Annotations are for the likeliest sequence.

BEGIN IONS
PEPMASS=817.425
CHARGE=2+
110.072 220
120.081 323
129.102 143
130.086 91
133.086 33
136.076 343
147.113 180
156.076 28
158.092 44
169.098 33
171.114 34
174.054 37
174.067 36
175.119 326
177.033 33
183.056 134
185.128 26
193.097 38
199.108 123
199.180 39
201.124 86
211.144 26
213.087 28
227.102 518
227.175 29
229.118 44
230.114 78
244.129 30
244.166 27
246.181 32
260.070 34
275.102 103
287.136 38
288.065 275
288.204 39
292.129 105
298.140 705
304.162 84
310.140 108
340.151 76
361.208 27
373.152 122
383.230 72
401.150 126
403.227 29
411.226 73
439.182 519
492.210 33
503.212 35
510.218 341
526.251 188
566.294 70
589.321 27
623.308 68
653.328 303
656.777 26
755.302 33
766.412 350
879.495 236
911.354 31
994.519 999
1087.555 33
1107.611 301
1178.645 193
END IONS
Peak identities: y1 +R = 175.119 | y2 +E = 304.162 | y3 +V = 403.227 | y4 +Y = 566.294 | y5 +S = 653.328 | y6 +L = 766.412 | y7 +I = 879.495 | y8 +D = 994.519 | y9 +I = 1107.611 | y10 +A = 1178.645 | b2 +QT = 230.114 | y1-NH3 = 158.092 | y2-NH3 = 287.136 | b2-NH3 = 213.087 | b3-NH3 = 310.140 | b4-NH3 = 439.182 | b5-NH3 = 510.218 | b6-NH3 = 623.308 | internal TP-CO = 171.114 | internal AI = 185.128 | internal TP = 199.108 | internal IL-CO = 199.180 | internal LS = 201.124 | internal PE = 227.102 | internal IL = 227.175 | internal ID = 229.118 | internal PEA = 298.140 | internal PEAI = 411.226 | internal PEAID = 526.251 | immonium Y = 136.076
Peptide: QTPEAIDILSYVER
Estimated probability: 99%
PTMs: none
Theoretical neutral mass: 1632.8359 Da
Cleavages seen: 11 of 13
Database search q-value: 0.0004
Neutral mass: 1632.835 Da
Order not shown by the fragments: Q1-T2, P3-E4

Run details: Species in the dataset: Spodoptera frugiperda and Trichoplusia ni. Sample details: strain: Sf21; material: cells; extract: tryptic peptides, high pH reversed-phase prefractionated; method: MaxQuant Andromeda peak list, HCD FTMS. The peptides result from digestion with trypsin. The software merged each recognised isotope cluster into one peak at charge 1.